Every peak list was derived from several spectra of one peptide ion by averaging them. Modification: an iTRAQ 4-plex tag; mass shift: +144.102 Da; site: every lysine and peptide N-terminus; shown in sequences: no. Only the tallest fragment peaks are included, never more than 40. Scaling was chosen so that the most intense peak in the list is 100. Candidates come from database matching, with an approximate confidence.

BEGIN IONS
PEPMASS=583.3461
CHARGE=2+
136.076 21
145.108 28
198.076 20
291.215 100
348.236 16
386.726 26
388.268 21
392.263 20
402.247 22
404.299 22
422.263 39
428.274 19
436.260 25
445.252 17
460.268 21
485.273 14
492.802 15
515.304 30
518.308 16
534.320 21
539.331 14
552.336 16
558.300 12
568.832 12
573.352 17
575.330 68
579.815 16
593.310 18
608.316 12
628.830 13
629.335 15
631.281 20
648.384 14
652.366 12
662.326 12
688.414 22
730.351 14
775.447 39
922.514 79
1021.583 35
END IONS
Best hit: VFSIGPVFR (prob. 99%)
Modified residues: only the fixed ones
Calculated monoisotopic mass: 1164.6777 Da
Share of listed intensity explained: 33%
Bond coverage: 5 of 8
Residues whose order the peaks leave open: P6-R9
Peaks accounted for: y4 = 518.308, y5 +G = 575.330, y6 +I = 688.414, y7 +S = 775.447, y8 +F = 922.514, b5 = 648.384, y5-NH3 = 558.300, b3-H2O = 460.268, b4-H2O = 573.352, intact tag = 145.108

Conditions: The sample under study is from Plasmodium falciparum. Precursors were fragmented using HCD.